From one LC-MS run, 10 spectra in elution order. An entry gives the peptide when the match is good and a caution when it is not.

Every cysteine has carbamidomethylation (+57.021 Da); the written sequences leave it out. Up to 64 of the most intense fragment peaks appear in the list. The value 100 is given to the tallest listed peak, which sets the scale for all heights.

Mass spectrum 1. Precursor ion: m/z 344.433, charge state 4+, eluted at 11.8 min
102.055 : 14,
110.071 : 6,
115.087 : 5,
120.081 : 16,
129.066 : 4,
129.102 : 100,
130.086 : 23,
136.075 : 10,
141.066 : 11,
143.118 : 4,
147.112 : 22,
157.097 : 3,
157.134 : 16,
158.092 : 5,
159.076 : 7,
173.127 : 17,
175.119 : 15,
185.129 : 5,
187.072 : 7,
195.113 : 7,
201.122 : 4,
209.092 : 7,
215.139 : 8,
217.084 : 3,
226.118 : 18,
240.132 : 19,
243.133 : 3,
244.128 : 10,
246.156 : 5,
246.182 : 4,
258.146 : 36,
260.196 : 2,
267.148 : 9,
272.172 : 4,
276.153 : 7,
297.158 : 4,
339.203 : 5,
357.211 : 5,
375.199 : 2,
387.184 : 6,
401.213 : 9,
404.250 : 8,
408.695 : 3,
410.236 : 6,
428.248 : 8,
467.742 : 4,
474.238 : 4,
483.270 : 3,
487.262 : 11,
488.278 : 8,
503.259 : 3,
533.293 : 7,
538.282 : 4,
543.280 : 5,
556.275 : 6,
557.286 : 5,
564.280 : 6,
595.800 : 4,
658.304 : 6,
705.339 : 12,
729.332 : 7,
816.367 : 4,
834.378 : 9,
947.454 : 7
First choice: LADKLEGDEKEK 99%
Theoretical neutral mass: 1373.7038 Da
Fragment matches: 147.112 = y1 +K; 276.153 = y2 +E; 404.250 = y3 +K; 533.293 = y4 +E; 267.148 = y4^2+; 705.339 = y6 +GD; 834.378 = y7 +E; 947.454 = y8 +L; 474.238 = y8^2+; 538.282 = y9^2+ +K; 595.800 = y10^2+ +D; 185.129 = b2 +LA; 428.248 = b4 +DK; 129.102 = y1-18; 130.086 = y1-17; 258.146 = y2-18; 816.367 = y7-18; 408.695 = y7-18^2+; 410.236 = b4-18; 157.134 = a2; 357.211 = DKL internal; 387.184 = EKE internal; 102.055 = immonium E

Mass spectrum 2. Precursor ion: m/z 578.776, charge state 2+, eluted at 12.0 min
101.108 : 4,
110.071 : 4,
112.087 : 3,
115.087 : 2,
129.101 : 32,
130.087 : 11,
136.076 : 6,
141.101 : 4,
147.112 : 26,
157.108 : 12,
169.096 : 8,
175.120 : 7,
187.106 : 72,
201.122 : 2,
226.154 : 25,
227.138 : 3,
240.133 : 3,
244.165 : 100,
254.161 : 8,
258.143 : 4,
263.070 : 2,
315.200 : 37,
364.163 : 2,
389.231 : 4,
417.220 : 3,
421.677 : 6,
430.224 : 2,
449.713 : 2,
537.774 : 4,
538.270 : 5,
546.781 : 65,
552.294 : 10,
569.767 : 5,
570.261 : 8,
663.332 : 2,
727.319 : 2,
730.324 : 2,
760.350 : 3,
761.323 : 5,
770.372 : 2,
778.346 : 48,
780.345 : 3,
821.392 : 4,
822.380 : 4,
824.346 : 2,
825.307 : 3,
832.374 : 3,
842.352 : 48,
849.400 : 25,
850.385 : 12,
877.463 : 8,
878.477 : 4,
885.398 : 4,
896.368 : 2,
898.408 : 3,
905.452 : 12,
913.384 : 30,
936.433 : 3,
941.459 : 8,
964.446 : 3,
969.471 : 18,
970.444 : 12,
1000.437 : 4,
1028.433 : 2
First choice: RPYYM[Oxidation]DAPK 99%
Theoretical neutral mass: 1155.5383 Da
Fragment matches: 147.112 = y1 +K; 244.165 = y2 +P; 315.200 = y3 +A; 430.224 = y4 +D; 1000.437 = y8; 254.161 = b2 +RP; 417.220 = b3 +Y; 727.319 = b5 +YM[Oxidation]; 364.163 = b5^2+; 842.352 = b6 +D; 421.677 = b6^2+; 913.384 = b7 +A; 129.101 = y1-18; 130.087 = y1-17; 226.154 = y2-18; 227.138 = y2-17; 778.346 = b6-64; 824.346 = b6-18; 896.368 = b7-17; 389.231 = a3; 569.767 = precursor-18^2+; 570.261 = precursor-17^2+; 141.101 = AP-28 internal; 169.096 = AP internal; 263.070 = M[Oxidation]D internal; 101.108 = immonium K; 112.087 = immonium R-17; 136.076 = immonium Y

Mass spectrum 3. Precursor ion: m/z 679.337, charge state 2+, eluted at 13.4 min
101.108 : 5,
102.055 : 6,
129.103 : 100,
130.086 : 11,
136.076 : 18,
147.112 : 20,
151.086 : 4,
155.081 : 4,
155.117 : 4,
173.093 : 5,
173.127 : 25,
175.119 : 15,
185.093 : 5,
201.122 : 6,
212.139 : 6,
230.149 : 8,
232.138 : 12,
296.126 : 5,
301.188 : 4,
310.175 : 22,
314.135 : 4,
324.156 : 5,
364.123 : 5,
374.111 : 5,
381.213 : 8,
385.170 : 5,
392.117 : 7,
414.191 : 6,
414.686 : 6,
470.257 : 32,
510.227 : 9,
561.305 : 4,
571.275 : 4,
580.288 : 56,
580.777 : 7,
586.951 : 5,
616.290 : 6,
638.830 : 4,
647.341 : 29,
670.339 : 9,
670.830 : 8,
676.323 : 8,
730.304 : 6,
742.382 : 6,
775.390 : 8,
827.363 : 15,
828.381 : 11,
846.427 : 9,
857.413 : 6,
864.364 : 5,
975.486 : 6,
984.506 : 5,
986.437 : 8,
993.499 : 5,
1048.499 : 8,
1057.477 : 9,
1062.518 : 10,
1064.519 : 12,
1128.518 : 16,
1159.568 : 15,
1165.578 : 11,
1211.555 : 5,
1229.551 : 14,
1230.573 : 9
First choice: KTAAEDTM[Oxidation]LAYK 50%; or KTAAEDTM[Oxidation]IAYK 50%
The sequence fits with Ile and with Leu.
Fragment matches, assuming the first: 147.112 = y1 +K; 310.175 = y2 +Y; 381.213 = y3 +A; 742.382 = y6 +TM[Oxidation]L; 857.413 = y7 +D; 986.437 = y8 +E; 1057.477 = y9 +A; 1128.518 = y10 +A; 1229.551 = y11 +T; 230.149 = b2 +KT; 301.188 = b3 +A; 616.290 = b6 +AED; 864.364 = b8 +TM[Oxidation]; 1048.499 = b10 +LA; 1211.555 = b11 +Y; 129.103 = y1-18; 130.086 = y1-17; 1064.519 = y10-64; 212.139 = b2-18; 101.108 = a1; 670.339 = precursor-18^2+; 670.830 = precursor-17^2+; 102.055 = immonium E; 136.076 = immonium Y

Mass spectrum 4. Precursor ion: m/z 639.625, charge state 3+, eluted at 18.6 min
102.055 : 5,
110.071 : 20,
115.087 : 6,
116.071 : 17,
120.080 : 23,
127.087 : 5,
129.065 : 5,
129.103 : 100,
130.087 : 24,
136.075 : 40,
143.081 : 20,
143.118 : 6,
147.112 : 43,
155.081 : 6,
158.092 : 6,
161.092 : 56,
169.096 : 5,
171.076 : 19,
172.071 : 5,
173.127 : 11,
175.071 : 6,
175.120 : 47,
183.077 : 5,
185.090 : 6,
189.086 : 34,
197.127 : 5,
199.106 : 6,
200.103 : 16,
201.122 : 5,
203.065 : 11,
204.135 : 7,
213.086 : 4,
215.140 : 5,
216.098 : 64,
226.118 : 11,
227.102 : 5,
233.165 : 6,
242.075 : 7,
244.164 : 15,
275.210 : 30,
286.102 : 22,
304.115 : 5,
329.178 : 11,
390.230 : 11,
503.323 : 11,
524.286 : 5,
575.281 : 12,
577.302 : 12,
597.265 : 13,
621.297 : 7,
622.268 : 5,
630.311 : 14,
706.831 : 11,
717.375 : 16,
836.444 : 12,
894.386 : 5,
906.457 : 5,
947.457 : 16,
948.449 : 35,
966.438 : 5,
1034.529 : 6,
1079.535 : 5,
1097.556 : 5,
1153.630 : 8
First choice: TSDSNGSDGPYSM[Oxidation]VLDKK 99%
Theoretical neutral mass: 1915.8469 Da
Fragment matches: 147.112 = y1 +K; 275.210 = y2 +K; 390.230 = y3 +D; 503.323 = y4 +L; 836.444 = y7 +SM[Oxidation]V; 577.302 = y10^2+ +GPY; 706.831 = y13^2+ +GSD; 189.086 = b2 +TS; 304.115 = b3 +D; 129.103 = y1-18; 130.087 = y1-17; 1079.535 = y9-17; 171.076 = b2-18; 286.102 = b3-18; 161.092 = a2; 136.075 = immonium Y

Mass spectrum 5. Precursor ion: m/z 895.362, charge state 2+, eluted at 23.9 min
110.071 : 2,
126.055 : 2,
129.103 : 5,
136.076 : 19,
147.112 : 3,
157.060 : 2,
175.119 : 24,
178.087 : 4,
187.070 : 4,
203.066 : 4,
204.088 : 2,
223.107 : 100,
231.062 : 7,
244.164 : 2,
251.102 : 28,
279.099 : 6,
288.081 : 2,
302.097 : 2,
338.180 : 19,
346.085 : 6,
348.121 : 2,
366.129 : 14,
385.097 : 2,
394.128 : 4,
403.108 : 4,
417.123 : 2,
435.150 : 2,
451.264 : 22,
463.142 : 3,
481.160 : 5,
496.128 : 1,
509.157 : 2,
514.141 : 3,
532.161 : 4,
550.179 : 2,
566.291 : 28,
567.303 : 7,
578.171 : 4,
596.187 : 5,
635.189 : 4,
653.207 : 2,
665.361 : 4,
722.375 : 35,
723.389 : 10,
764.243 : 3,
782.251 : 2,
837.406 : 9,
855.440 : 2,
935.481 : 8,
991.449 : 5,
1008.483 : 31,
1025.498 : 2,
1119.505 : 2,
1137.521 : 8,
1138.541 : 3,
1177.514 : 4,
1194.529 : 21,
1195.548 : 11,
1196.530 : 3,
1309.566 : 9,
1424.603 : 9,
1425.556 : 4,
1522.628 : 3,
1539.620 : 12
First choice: SYDDDGENGDGVDLYR 99%
Theoretical neutral mass: 1788.7075 Da
Protein: 23.6 kDa heat shock protein, mitochondrial (HSP23.6, Q96331)
Fragment matches: 175.119 = y1 +R; 338.180 = y2 +Y; 451.264 = y3 +L; 566.291 = y4 +D; 665.361 = y5 +V; 722.375 = y6 +G; 837.406 = y7 +D; 1008.483 = y9 +NG; 1137.521 = y10 +E; 1194.529 = y11 +G; 1309.566 = y12 +D; 1424.603 = y13 +D; 1539.620 = y14 +D; 251.102 = b2 +SY; 366.129 = b3 +D; 481.160 = b4 +D; 596.187 = b5 +D; 653.207 = b6 +G; 782.251 = b7 +E; 991.449 = y9-17; 1119.505 = y10-18; 1177.514 = y11-17; 348.121 = b3-18; 463.142 = b4-18; 578.171 = b5-18; 635.189 = b6-18; 764.243 = b7-18; 223.107 = a2; 187.070 = GE internal; 203.066 = DD-28 internal; 231.062 = DD internal; 279.099 = YD internal; 288.081 = DDG internal; 302.097 = DGE internal; 403.108 = DDDG internal; 417.123 = DDGE internal; 136.076 = immonium Y

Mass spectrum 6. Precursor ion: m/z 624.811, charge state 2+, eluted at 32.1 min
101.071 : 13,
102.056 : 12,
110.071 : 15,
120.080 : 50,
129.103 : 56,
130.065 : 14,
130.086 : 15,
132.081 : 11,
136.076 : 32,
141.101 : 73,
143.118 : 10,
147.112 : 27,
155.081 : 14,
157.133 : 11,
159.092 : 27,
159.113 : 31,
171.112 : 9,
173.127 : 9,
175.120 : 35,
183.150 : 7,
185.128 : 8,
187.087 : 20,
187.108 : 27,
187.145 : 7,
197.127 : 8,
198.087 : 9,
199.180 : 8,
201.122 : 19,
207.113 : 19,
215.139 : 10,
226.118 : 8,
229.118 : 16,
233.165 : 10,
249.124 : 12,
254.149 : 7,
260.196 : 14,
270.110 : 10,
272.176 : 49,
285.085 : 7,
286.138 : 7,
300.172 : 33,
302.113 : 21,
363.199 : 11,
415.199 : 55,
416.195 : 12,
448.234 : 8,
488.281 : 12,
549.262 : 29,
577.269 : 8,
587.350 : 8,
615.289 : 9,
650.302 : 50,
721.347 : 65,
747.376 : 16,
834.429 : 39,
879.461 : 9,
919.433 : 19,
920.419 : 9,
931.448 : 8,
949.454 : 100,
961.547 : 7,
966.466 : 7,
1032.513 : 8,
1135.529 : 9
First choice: LWDLATGESTR 99%
Theoretical neutral mass: 1247.6146 Da
Protein: Small ribosomal subunit protein RACK1y (RACK1B, Q9C4Z6)
Fragment matches: 175.120 = y1 +R; 363.199 = y3 +ST; 549.262 = y5 +GE; 650.302 = y6 +T; 721.347 = y7 +A; 834.429 = y8 +L; 949.454 = y9 +D; 1135.529 = y10 +W; 300.172 = b2 +LW; 415.199 = b3 +D; 931.448 = y9-18; 272.176 = a2; 102.056 = immonium E; 159.092 = immonium W

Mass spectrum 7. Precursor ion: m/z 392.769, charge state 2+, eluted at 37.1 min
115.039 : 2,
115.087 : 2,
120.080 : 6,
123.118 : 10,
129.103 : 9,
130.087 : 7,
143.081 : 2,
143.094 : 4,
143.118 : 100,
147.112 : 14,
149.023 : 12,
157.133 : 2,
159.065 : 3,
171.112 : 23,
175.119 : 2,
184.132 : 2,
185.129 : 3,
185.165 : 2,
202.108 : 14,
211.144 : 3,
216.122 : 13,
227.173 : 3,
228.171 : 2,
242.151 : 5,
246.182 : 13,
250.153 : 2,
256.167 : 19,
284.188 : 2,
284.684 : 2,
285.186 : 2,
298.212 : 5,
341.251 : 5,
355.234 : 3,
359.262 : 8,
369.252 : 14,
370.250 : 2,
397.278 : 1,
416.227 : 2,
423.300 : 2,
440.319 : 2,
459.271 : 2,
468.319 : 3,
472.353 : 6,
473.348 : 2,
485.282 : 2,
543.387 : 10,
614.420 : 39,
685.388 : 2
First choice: GLAALLVK 99%
Theoretical neutral mass: 783.5218 Da
Fragment matches: 147.112 = y1 +K; 246.182 = y2 +V; 359.262 = y3 +L; 472.353 = y4 +L; 543.387 = y5 +A; 614.420 = y6 +A; 171.112 = b2 +GL; 242.151 = b3 +A; 129.103 = y1-18; 130.087 = y1-17; 228.171 = y2-18; 143.118 = a2; 115.087 = AA-28 internal; 143.081 = AA internal; 157.133 = LA-28 internal; 185.129 = LA internal; 227.173 = LL internal; 256.167 = LAA internal; 298.212 = ALL internal; 369.252 = LAAL internal; 397.278 = ALLV internal

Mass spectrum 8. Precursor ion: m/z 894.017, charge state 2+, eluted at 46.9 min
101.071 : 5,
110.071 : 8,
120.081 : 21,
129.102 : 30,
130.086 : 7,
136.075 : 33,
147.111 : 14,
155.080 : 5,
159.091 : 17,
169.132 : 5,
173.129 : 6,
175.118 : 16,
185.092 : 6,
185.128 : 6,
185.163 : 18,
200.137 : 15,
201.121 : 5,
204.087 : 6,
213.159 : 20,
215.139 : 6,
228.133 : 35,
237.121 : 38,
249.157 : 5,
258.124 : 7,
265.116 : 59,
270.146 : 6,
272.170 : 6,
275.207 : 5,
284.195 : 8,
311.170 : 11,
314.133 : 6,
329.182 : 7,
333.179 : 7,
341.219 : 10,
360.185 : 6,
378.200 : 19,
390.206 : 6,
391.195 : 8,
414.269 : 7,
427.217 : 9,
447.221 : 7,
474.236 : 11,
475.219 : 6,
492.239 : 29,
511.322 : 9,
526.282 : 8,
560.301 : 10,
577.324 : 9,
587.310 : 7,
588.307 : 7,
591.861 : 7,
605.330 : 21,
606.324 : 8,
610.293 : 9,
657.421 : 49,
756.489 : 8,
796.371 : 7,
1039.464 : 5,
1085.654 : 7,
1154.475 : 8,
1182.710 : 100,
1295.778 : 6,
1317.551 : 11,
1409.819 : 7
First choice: TYLNLPSEIVPATLKK 99%
Theoretical neutral mass: 1786.0240 Da
Protein: Small ribosomal subunit protein eS10y (RPS10B, Q9FFS8)
Fragment matches: 147.111 = y1 +K; 275.207 = y2 +K; 657.421 = y6; 756.489 = y7 +V; 1085.654 = y10 +SEI; 1182.710 = y11 +P; 591.861 = y11^2+; 1295.778 = y12 +L; 1409.819 = y13 +N; 265.116 = b2 +TY; 378.200 = b3 +L; 492.239 = b4 +N; 605.330 = b5 +L; 129.102 = y1-18; 130.086 = y1-17; 360.185 = b3-18; 474.236 = b4-18; 475.219 = b4-17; 587.310 = b5-18; 588.307 = b5-17; 237.121 = a2; 185.092 = PS internal; 185.163 = IV-28 internal; 200.137 = LN-28 internal; 213.159 = IV internal; 215.139 = TL internal; 228.133 = LN internal; 314.133 = PSE internal; 341.219 = LNL internal; 391.195 = YLN internal; 414.269 = ATLK internal; 427.217 = LPSE internal; 511.322 = PATLK internal; 526.282 = PSEIV internal; 136.075 = immonium Y

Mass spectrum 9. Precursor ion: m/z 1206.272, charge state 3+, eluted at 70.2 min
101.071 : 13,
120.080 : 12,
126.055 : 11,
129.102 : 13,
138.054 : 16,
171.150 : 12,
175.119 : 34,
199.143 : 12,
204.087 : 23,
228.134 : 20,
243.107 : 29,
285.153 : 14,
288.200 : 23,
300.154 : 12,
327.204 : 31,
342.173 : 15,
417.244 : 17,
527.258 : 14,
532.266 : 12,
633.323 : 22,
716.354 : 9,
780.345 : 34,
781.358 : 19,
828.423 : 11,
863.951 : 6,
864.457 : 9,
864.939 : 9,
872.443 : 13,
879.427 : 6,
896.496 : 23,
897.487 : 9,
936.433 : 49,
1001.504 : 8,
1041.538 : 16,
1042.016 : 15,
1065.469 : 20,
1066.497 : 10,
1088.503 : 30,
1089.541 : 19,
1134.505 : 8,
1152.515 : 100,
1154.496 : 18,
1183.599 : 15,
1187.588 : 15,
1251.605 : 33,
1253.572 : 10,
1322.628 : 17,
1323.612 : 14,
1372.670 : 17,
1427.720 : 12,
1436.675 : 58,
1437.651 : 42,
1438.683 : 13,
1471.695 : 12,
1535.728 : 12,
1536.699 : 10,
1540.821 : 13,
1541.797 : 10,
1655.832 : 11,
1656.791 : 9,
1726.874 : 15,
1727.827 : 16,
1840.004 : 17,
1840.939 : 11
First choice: VVQLTAFHPFESALDALNQVNAVSEGVM[Oxidation]TDELR 99%
Theoretical neutral mass: 3615.7879 Da
Fragment matches: 175.119 = y1 +R; 288.200 = y2 +L; 417.244 = y3 +E; 532.266 = y4 +D; 633.323 = y5 +T; 780.345 = y6 +M[Oxidation]; 879.427 = y7 +V; 936.433 = y8 +G; 1065.469 = y9 +E; 1152.515 = y10 +S; 1251.605 = y11 +V; 1322.628 = y12 +A; 1436.675 = y13 +N; 1535.728 = y14 +V; 199.143 = b2 +VV; 327.204 = b3 +Q; 896.496 = b8; 1427.720 = b13; 1540.821 = b14 +L; 1655.832 = b15 +D; 828.423 = b15^2+; 1726.874 = b16 +A; 863.951 = b16^2+; 1041.538 = b19^2+ +LNQ; 1183.599 = b22^2+ +VNA; 716.354 = y6-64; 872.443 = y8-64; 1134.505 = y10-18; 1187.588 = y11-64; 1372.670 = y13-64; 1656.791 = b31-17^2+; 171.150 = a2; 228.134 = VQ internal; 243.107 = NQ internal; 285.153 = VNA internal; 300.154 = ALD internal; 101.071 = immonium Q; 120.080 = immonium F; 864.457 = b16^2+ 13C

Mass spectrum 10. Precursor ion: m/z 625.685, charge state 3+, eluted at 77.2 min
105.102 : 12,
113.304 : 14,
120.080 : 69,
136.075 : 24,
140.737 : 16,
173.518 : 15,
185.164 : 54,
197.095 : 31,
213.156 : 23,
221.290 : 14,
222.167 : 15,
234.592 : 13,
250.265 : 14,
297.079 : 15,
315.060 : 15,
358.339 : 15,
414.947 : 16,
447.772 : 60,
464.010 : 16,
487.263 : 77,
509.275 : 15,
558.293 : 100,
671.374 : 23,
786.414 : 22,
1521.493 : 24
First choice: LVLSPFTLAFDIAGSAPR 90%
Theoretical neutral mass: 1874.0302 Da
Fragment matches: 487.263 = y5; 558.293 = y6 +A; 671.374 = y7 +I; 786.414 = y8 +D; 213.156 = b2 +LV; 185.164 = a2; 120.080 = immonium F

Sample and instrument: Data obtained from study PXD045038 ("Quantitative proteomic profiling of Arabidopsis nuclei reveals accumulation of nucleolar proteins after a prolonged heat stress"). Source organism: Arabidopsis thaliana. Percoll-gradient nuclei isolation from seedlings; nuclear proteins stacked in SDS-PAGE gel, in-gel trypsin digestion; nanoAcquity nanoLC coupled to Q Exactive Plus, data-dependent acquisition, label-free XIC quantification (Proline). The proteins underwent trypsin digestion. Measured on Q Exactive Plus.